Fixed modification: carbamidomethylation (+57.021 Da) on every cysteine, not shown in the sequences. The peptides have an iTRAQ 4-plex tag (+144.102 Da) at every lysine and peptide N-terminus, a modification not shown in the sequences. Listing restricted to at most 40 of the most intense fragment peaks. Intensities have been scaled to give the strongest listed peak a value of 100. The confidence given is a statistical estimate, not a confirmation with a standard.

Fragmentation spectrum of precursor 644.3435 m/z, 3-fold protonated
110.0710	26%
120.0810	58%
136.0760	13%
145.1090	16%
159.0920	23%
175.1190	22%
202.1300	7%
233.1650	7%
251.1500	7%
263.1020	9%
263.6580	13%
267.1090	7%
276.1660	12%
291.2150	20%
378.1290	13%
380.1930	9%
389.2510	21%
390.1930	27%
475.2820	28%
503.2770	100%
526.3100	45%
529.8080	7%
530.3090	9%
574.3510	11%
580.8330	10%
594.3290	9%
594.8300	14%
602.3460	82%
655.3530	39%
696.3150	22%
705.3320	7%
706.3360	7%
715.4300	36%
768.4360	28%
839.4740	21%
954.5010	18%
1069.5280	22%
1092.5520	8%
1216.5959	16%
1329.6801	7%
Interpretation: MNLVLFDDALEHLTR
Certainty: confident
Modifications: only the fixed ones | Elemental formula: C83[13C]3H139N22[15N]O25S | Mass error: -0.9 ppm | Share of listed intensity explained: 82% | Source protein: Dynein, axonemal, heavy chain 10 (Dnah10, D3YYQ8) | Position in protein: 2893-2907 | Taxon: Mus musculus | Measured neutral mass: 1930.009 Da
Assignments:
mz,ion
175.1190,y1
276.1660,y2
389.2510,y3
526.3100,y4
263.6580,y4^2
655.3530,y5
768.4360,y6
839.4740,y7
954.5010,y8
1069.5280,y9
1216.5959,y10
1329.6801,y11
390.1930,b2
503.2770,b3
602.3460,b4
715.4300,b5
1092.5520,b8
475.2820,a3
574.3510,a4
251.1500,internal HL
263.1020,internal FD
267.1090,internal EH
378.1290,internal FDD
380.1930,internal LEH
110.0710,immonium H
120.0810,immonium F
145.1090,whole tag

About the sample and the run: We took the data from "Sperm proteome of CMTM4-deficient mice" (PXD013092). Organism(s): Mus musculus. Sample conditions: material: sperm; itraq mix: Cmtm4 knockout and wild type. Proteolysis: trypsin. Instrument = Q Exactive.